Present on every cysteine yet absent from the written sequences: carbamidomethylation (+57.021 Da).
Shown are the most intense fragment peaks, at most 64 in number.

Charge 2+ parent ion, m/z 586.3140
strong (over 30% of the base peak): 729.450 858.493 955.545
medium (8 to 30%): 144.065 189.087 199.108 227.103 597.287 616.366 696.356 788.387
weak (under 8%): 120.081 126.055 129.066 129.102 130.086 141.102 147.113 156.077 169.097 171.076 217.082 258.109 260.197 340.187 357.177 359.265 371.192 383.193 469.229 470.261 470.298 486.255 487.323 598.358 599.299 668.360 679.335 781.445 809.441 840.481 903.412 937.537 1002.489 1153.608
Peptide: DTPELEQVLK
Confidence: 99%
Mods: none; Formula: C51H86N12O19; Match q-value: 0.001; Peptide ends: one end was not made by the enzyme; Residues the ladder does not order: D1-T2
Marked peaks:
955.55 → y8
729.45 → y6
858.49 → y7
189.09 → a2
227.10 → internal PE
696.36 → internal PELEQV
616.37 → y5
597.29 → internal PELEQ
199.11 → internal TP
147.11 → y1
217.08 → b2
260.20 → y2
340.19 → internal PEL
487.32 → y4
840.48 → y7-18
937.54 → y8-18
469.23 → internal PELE
129.10 → y1-18
470.26 → internal LEQV
130.09 → y1-17
371.19 → internal LEQ
359.27 → y3
357.18 → internal EQV
258.11 → internal EQ
470.30 → y4-17
598.36 → y5-18

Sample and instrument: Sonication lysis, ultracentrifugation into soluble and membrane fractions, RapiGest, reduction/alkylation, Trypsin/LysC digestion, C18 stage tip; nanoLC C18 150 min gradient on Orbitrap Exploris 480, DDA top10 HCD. Proteins were cut into peptides with trypsin. The mass spectrometer used for acquisition was Orbitrap Exploris 480.